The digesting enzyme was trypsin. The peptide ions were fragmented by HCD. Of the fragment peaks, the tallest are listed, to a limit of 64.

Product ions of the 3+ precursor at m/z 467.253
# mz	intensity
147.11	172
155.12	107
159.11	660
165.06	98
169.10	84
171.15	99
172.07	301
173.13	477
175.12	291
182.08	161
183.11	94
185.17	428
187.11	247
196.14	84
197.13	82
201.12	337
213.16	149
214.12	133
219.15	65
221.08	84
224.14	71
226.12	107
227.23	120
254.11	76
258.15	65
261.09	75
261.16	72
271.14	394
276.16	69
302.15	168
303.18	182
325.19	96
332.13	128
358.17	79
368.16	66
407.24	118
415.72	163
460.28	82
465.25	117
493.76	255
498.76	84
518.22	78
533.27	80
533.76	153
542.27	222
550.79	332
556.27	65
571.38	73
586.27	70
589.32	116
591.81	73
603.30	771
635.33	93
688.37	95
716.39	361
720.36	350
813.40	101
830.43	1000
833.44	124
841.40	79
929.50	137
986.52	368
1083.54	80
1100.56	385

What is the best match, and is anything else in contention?
LSVNGVNLHYQR
Est. probability: 99%

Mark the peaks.
y1 at 175.12; y2 at 303.18; y4 at 603.30; y4^2 at 302.15; y5 at 716.39; y6 at 830.43; y6^2 at 415.72; y7 at 929.50; y7^2 at 465.25; y8 at 986.52; y8^2 at 493.76; y9 at 1100.56; y9^2 at 550.79; b2 at 201.12; y4-NH3 at 586.27; y6-NH3 at 813.40; y9-NH3 at 1083.54; y9-NH3^2 at 542.27; y10-NH3^2 at 591.81; y11-NH3^2 at 635.33; b2-H2O at 183.11; a2 at 173.13; int SV-CO at 159.11; int SV-H2O at 169.10; int NG at 172.07; int SV at 187.11; int VN at 214.12; int VNG at 271.14; int SVNG at 358.17

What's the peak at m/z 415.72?
The annotation at m/z 415.72 is y6^2, which stands for the last 6 residues (NLHYQR), charge 2+.

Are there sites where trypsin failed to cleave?
Zero missed sites.

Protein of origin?
Biphenyl hydrolase like (bphl, A0A0G2KLD8), residues 29 to 40.